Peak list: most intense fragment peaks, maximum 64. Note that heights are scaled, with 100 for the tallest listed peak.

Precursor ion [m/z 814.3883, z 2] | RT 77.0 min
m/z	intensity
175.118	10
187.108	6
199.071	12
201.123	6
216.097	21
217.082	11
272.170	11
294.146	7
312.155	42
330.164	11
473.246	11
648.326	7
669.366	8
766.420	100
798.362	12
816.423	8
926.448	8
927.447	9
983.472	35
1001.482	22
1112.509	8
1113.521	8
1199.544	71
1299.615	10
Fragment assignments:
- 473.246: y4
- 669.366: y6 +PV
- 766.420: y7 +P
- 926.448: y8 +C(cam)
- 983.472: y9 +G
- 1112.509: y10 +E
- 1199.544: y11 +S
- 217.082: b2 +ES
- 330.164: b3 +I
- 199.071: b2-H2O
- 312.155: b3-H2O
- 187.108: int. VS
- 201.123: int. SI
- 927.447: y8 isotope
- 1113.521: y10 isotope
Top hit: ESIVSEGC(cam)PPVS(fo)NPK - probable
PTMs: carbamidomethylation on C8 and formylation on S12
Formula: C68H110N18O26S
Mass error: +3.8 ppm
Share of listed intensity explained: 76%
Bonds covered: 9 of 14
Residues the ladder does not order: E1-S2, P10-V11, S12-K15

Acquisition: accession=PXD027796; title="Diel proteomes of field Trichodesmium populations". Recorded for this sample: organism: Trichodesmium; material: colonies of mixed morphology; setting: open ocean surface, subtropical Atlantic; extract: SDS protein extract, tryptic digest. The proteins underwent trypsin digestion. Measured on Q Exactive HF.